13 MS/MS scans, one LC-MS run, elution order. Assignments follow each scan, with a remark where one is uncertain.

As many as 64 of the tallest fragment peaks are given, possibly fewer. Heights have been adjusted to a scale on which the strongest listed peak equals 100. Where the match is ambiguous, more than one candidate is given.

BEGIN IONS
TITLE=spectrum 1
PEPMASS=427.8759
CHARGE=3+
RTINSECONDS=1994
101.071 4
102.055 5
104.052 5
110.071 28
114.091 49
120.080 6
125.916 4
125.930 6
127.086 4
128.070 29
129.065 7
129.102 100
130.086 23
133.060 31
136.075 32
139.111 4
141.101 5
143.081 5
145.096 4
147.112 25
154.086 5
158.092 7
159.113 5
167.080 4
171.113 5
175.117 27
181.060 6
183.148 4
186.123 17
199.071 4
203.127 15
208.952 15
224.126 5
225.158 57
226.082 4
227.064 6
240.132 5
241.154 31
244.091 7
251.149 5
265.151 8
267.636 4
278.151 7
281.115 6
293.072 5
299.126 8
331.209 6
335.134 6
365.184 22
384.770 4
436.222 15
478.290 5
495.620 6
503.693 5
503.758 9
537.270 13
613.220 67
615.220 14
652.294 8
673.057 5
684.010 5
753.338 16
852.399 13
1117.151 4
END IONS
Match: DQGKVTDTASMK as its M+1 isotope (prob. 0.99)
Peak labels:
- Imm-Q, 101.071
- Imm-M, 104.052
- y1-H2O, 129.102
- y1-NH3, 130.086
- y1, 147.112
- b2-H2O, 226.082
- b2-NH3, 227.064
- b2, 244.091
- y2, 278.151
- y3, 365.184
- y4, 436.222
- y5, 537.270
- y6, 652.294
- y7, 753.338
- y8, 852.399

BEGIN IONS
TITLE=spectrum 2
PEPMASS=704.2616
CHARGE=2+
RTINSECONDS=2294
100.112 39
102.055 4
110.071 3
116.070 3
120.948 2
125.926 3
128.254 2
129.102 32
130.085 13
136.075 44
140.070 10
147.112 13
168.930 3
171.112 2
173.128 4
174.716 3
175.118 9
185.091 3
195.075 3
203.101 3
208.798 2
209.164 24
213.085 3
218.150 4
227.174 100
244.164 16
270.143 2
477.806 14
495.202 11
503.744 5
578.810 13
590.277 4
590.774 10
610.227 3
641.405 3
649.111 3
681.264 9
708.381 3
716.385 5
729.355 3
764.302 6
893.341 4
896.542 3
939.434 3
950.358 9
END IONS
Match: ETYGEM(+15.99)ADC(+71.04)CAK (prob. 0.40)
Peak labels:
- a1, 102.055
- y1-H2O, 129.102
- y1-NH3, 130.085
- Imm-Y, 136.075
- y1, 147.112
- a2, 203.101
- b2-H2O, 213.085
- y2, 218.150
- y4, 495.202
- y5, 610.227
- y6, 681.264
- y7-CH4SO, 764.302
- y8-CH4SO, 893.341
- y9-CH4SO, 950.358

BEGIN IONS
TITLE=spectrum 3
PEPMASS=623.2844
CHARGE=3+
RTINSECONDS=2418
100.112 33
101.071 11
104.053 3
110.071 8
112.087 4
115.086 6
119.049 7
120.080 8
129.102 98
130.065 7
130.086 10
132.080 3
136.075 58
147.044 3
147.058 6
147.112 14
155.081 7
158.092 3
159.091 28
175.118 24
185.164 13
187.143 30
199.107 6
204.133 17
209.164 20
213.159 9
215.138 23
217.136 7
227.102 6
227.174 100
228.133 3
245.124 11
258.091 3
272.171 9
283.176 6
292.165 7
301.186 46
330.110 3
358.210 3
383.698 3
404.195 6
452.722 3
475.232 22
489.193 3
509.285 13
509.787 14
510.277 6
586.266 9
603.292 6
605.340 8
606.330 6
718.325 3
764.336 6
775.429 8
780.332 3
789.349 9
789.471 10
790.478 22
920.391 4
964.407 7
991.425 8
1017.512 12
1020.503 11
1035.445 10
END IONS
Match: YKKPECQSDWQC(+71.04)PGK (prob. 0.75)
Peak labels:
- Imm-Q, 101.071
- y1-H2O, 129.102
- y1-NH3, 130.086
- Imm-Y, 136.075
- y1, 147.112
- Imm-W, 159.091
- y2, 204.133
- y3-H2O, 283.176
- b2, 292.165
- y3, 301.186
- internal PEC, 330.110
- y4, 475.232
- internal WQC(+71.04), 489.193
- y5-NH3, 586.266
- y5, 603.292
- y13-NH3++, 780.332
- y8, 991.425

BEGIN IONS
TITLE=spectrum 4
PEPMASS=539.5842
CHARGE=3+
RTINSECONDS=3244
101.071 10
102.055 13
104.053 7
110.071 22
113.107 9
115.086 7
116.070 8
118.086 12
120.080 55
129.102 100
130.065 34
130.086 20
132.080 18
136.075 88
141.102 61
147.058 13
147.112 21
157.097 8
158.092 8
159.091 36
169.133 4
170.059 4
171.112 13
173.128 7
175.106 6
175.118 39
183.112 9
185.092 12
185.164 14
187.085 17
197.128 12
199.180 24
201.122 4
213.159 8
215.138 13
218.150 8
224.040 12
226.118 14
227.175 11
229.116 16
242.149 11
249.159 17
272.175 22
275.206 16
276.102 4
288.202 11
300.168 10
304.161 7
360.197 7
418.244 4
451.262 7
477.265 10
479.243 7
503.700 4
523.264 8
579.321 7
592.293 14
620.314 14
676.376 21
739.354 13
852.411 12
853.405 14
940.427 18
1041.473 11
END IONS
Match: LWCATTSNFDSDKK as its M+1 isotope (prob. 0.98)
Peak labels:
- Imm-F, 120.080
- y1-H2O, 129.102
- y1-NH3, 130.086
- y1, 147.112
- Imm-W, 159.091
- a2, 272.175
- y2, 275.206
- internal CAT, 276.102
- b2, 300.168
- y4, 477.265
- y5, 592.293
- y6, 739.354
- y7, 853.405
- y8, 940.427
- y9, 1041.473

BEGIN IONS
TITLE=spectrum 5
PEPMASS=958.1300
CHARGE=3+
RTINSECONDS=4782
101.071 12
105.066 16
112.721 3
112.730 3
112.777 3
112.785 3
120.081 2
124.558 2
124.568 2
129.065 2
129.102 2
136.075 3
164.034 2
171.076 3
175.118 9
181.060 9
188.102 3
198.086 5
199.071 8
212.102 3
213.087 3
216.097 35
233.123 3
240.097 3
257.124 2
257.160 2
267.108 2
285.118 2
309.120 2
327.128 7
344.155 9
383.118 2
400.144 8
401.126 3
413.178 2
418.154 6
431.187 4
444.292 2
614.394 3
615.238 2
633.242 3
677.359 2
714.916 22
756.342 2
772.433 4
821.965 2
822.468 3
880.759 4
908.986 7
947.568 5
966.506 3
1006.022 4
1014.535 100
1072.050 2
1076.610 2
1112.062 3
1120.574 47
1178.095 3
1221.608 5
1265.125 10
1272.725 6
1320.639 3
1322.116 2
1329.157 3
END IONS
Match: SQQSSDPDPNC(+71.04)VDRPVEGYLAVAVVR (prob. 0.90)
Peak labels:
- Imm-Q, 101.071
- Imm-Y, 136.075
- y1, 175.118
- a2, 188.102
- b2-H2O, 198.086
- b2-NH3, 199.071
- internal PN, 212.102
- internal DP, 213.087
- b2, 216.097
- internal QQ, 257.124
- y2-NH3, 257.160
- b3-NH3, 327.128
- b3, 344.155
- b4-H2O, 413.178
- internal QSSD, 418.154
- b4, 431.187
- y4, 444.292
- y6, 614.394
- b6-H2O, 615.238
- b6, 633.242
- y13++, 714.916
- internal PNC(+71.04)VDR, 756.342
- y14++, 772.433
- y15++, 821.965
- y15++ M+1, 822.468
- y16++, 908.986
- y9, 947.568
- y18-NH3++, 1006.022
- y18++, 1014.535
- y19++, 1072.050
- y10, 1076.610
- y20-NH3++, 1112.062
- y20++, 1120.574
- y21++, 1178.095
- y22++, 1221.608
- y23++, 1265.125
- y12, 1272.725
- y24-NH3++, 1320.639
- y24++, 1329.157

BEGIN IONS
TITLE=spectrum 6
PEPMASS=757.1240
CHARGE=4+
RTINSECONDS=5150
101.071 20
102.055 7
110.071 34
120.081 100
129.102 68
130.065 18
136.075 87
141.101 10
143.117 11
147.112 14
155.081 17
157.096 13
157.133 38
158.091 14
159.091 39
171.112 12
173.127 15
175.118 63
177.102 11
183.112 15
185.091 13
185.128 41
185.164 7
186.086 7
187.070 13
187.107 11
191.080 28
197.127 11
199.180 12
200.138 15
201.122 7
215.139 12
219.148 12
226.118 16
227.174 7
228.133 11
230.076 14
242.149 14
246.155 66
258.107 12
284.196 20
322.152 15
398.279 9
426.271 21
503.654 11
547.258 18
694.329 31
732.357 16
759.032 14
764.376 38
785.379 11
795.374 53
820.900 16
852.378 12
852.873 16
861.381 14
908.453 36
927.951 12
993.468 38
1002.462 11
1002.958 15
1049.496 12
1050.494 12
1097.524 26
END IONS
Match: ALVFVDNHDNQRGHGAGGASILTFWDAR as its M+1 isotope (prob. 0.85)
Peak labels:
- Imm-Q, 101.071
- Imm-H, 110.071
- Imm-F, 120.081
- a2, 157.133
- y1-NH3, 158.091
- Imm-W, 159.091
- internal SI-CO, 173.127
- y1, 175.118
- internal SI-H2O, 183.112
- b2, 185.128
- internal GAG, 186.086
- internal DA, 187.070
- internal LT-H2O, 197.127
- internal IL-CO, 199.180
- internal SI, 201.122
- internal LT, 215.139
- internal IL, 227.174
- internal DN, 230.076
- y2, 246.155
- b3, 284.196
- y4, 547.258
- y5, 694.329
- y6, 795.374
- y7, 908.453
- b9-H2O, 993.468
- b20++, 1002.462
- b20++ M+1, 1002.958
- b21-NH3++, 1050.494

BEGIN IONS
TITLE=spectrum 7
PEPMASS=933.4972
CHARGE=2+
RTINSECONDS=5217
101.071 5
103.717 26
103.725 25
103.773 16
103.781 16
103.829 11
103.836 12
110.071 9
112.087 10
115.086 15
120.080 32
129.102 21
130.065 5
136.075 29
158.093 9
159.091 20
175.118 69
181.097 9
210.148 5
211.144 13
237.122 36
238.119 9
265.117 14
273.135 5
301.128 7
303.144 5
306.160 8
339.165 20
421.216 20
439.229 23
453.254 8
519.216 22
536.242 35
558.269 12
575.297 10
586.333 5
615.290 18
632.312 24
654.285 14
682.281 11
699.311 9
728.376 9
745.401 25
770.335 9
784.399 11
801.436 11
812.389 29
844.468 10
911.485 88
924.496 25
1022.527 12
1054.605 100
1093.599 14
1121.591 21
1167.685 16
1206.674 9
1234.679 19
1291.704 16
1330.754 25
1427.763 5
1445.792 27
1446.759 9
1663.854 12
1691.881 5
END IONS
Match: TYRDYLPLVLGPTAMR (prob. 0.99)
Peak labels:
- Imm-R-NH3, 112.087
- Imm-Y, 136.075
- y1-NH3, 158.093
- y1, 175.118
- internal LP, 211.144
- a2, 237.122
- b2, 265.117
- y2, 306.160
- b3, 421.216
- b4-NH3, 519.216
- b4, 536.242
- y5-NH3, 558.269
- y5, 575.297
- y6-NH3, 615.290
- y6, 632.312
- b5-NH3, 682.281
- b5, 699.311
- y7-NH3, 728.376
- y7, 745.401
- a6, 784.399
- y14++, 801.436
- b6, 812.389
- y8, 844.468
- p-H2O++, 924.496
- b8, 1022.527
- y10, 1054.605
- a9, 1093.599
- b9, 1121.591
- y11, 1167.685
- b10, 1234.679
- b11, 1291.704
- y12, 1330.754
- y13-H2O, 1427.763
- y13, 1445.792
- b15, 1691.881

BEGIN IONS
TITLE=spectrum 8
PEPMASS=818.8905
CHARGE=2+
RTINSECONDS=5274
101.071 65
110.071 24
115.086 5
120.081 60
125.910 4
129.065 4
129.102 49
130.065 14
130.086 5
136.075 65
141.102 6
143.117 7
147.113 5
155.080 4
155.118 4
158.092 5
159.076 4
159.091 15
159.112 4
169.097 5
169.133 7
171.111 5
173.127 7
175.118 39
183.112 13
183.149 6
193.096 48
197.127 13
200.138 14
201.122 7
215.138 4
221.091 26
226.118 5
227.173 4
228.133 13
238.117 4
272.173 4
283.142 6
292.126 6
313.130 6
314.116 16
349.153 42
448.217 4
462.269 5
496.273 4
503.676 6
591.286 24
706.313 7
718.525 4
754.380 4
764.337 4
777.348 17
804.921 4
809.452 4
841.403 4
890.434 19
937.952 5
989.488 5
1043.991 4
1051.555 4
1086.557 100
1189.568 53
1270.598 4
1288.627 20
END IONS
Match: GYQVCPVLADIEC(+71.04)R (prob. 0.70)
Peak labels:
- Imm-Q, 101.071
- Imm-Y, 136.075
- y1-NH3, 158.092
- internal PV-CO, 169.133
- y1, 175.118
- a2, 193.096
- internal PV, 197.127
- internal QV-CO, 200.138
- b2, 221.091
- internal QV, 228.133
- internal YQ, 292.126
- b3, 349.153
- b4, 448.217
- internal PVLAD, 496.273
- y4, 591.286
- y5, 706.313
- y6, 777.348
- y7, 890.434
- y8, 989.488
- y9, 1086.557
- y10, 1189.568
- b12-H2O, 1270.598
- b12, 1288.627

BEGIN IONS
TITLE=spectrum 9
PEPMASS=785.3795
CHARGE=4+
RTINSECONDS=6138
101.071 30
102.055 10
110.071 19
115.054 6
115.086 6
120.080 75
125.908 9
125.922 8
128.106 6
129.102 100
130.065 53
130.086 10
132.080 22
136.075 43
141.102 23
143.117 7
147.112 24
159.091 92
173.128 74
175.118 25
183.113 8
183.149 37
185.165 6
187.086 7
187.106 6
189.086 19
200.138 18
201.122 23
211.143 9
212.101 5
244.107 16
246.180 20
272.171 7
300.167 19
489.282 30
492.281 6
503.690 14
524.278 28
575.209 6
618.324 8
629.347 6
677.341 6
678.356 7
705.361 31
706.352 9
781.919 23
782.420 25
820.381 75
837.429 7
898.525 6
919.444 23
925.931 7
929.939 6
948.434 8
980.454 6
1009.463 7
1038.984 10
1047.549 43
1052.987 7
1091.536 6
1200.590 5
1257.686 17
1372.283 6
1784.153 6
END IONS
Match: SIKYWCLWEGAQN(+0.98)GRCPLLVDSEGWVK (prob. 0.85)
Peak labels:
- Imm-Q, 101.071
- Imm-E, 102.055
- y1-H2O, 129.102
- y1-NH3, 130.086
- Imm-Y, 136.075
- y1, 147.112
- Imm-W, 159.091
- a2, 173.128
- b2-H2O, 183.113
- b2, 201.122
- y2, 246.180
- y4, 489.282
- b4, 492.281
- y5, 618.324
- b5, 678.356
- y6, 705.361
- y7, 820.381
- y15++, 837.429
- y8, 919.444

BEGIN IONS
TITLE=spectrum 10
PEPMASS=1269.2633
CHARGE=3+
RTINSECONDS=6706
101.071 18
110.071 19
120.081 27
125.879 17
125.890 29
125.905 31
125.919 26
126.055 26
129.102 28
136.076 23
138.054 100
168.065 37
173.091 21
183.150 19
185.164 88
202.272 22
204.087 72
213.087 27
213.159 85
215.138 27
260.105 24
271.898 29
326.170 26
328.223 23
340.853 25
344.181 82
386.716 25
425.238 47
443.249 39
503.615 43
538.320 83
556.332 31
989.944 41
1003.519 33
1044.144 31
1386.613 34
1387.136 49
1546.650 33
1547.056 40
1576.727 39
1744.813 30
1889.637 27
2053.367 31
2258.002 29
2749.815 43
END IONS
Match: VIETLLM(+15.99)DTPSSYEAAMELFSPDQDMREAGAQLK as its M+3 isotope (prob. 0.30) or VIETLLMDTPSSYEAAM(+15.99)ELFSPDQDMREAGAQLK as its M+3 isotope (prob. 0.25)
These differ only in where the modification sits.
Peak labels under the best match:
- Imm-Q, 101.071
- Imm-F, 120.081
- y1-H2O, 129.102
- Imm-Y, 136.076
- a2, 185.164
- b2, 213.159
- internal IET-H2O, 326.170
- internal TLL, 328.223
- internal IET, 344.181
- b4-H2O, 425.238
- b4, 443.249
- b5-H2O, 538.320
- b5, 556.332
- y9, 1003.519

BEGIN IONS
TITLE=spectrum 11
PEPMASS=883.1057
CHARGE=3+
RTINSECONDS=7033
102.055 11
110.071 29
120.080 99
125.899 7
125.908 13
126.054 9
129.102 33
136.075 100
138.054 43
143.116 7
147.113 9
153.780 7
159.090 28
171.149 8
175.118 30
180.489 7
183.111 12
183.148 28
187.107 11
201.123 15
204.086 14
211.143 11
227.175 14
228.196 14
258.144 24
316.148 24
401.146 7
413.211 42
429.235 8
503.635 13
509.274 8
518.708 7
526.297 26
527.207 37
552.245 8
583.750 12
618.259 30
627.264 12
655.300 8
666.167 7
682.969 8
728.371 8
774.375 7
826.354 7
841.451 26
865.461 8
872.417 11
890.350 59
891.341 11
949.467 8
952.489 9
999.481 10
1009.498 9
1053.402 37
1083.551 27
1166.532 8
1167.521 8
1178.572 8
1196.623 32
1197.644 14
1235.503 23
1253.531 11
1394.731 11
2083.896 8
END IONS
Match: RM(+15.99)PC(+71.04)AEDYLSVVLNQLCVLHEK (prob. 0.65)
Peak labels:
- Imm-E, 102.055
- Imm-H, 110.071
- y1-H2O, 129.102
- Imm-Y, 136.075
- y1, 147.113
- internal LS-H2O, 183.111
- internal SV, 187.107
- internal LS, 201.123
- y2-H2O, 258.144
- y3, 413.211
- y4-NH3, 509.274
- y4, 526.297
- b8++, 527.207
- b9++, 583.750
- b10-H2O++, 618.259
- b10++, 627.264
- y6, 728.371
- b13-NH3++, 774.375
- y7, 841.451
- b7, 890.350
- y8-NH3, 952.489
- b8, 1053.402
- y9, 1083.551
- y10, 1196.623
- b10-H2O, 1235.503
- b10, 1253.531

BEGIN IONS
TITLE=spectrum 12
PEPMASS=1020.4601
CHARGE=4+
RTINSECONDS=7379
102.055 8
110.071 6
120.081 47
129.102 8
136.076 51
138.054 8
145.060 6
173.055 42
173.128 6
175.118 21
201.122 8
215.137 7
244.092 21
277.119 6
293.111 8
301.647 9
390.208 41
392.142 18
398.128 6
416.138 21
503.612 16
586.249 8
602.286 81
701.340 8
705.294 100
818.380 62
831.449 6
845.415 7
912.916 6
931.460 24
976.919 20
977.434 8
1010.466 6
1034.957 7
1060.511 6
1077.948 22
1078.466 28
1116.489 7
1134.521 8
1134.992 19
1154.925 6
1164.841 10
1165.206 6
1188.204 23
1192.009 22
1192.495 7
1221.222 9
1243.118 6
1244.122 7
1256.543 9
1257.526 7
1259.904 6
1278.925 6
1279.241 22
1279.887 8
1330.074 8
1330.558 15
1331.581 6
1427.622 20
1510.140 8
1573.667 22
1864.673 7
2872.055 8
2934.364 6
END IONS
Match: DGAGDVAFIRESTVFEDLSDEAERDEYELLCPDNTR as its M+2 isotope (prob. 0.99)
Peak labels:
- Imm-E, 102.055
- Imm-F, 120.081
- Imm-Y, 136.076
- a2, 145.060
- b2, 173.055
- internal TV-CO, 173.128
- y1, 175.118
- internal TV, 201.122
- b3, 244.092
- internal FE, 277.119
- internal EY, 293.111
- y5++, 301.647
- y3, 390.208
- internal FED, 392.142
- b5-H2O, 398.128
- b5, 416.138
- b7, 586.249
- y5, 602.286
- b14-NH3++, 701.340
- y6, 705.294
- y7, 818.380
- y8, 931.460
- y16++, 976.919
- y9, 1060.511
- y18++, 1077.948
- y19++, 1134.521
- y30+++, 1188.204
- y20++, 1192.009
- y31+++, 1221.222
- y21++, 1256.543
- y22++, 1330.074
- b26++, 1427.622
- b28++, 1573.667

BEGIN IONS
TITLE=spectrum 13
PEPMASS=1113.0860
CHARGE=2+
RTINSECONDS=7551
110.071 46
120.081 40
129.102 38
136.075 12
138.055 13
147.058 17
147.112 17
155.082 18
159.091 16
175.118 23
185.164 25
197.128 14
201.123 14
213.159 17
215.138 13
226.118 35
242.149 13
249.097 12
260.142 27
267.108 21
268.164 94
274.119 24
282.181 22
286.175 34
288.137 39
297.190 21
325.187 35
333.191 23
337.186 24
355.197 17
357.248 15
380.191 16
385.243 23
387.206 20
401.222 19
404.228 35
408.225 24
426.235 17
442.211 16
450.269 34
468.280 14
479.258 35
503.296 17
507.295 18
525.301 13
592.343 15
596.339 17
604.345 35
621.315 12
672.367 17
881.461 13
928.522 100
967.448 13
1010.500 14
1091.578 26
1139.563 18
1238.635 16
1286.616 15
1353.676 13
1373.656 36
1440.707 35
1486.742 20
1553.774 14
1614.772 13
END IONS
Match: ATLVC(+71.04)LISDFYPGAVTVAWK (prob. 0.75)
Peak labels:
- Imm-F, 120.081
- y1-H2O, 129.102
- Imm-Y, 136.075
- y1, 147.112
- b2-H2O, 155.082
- Imm-W, 159.091
- internal PGA, 226.118
- b3-H2O, 268.164
- b3, 286.175
- internal PGAV, 325.187
- y2, 333.191
- a4, 357.248
- b4, 385.243
- y3-NH3, 387.206
- internal C(+71.04)LI, 401.222
- y3, 404.228
- internal PGAVT, 426.235
- y4, 503.296
- internal PGAVTV, 525.301
- y5, 604.345
- b6, 672.367
- y9, 928.522
- y10, 1091.578
- y11, 1238.635
- y12, 1353.676
- y13, 1440.707
- y14, 1553.774

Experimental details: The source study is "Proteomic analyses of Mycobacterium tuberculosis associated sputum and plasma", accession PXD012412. Species in the dataset: Mycobacterium tuberculosis and Homo sapiens. Conditions of this sample: extract: FASP tryptic digest. The protein sample was treated with trypsin for digestion. The instrument in this experiment was Q Exactive; ions were fragmented by HCD.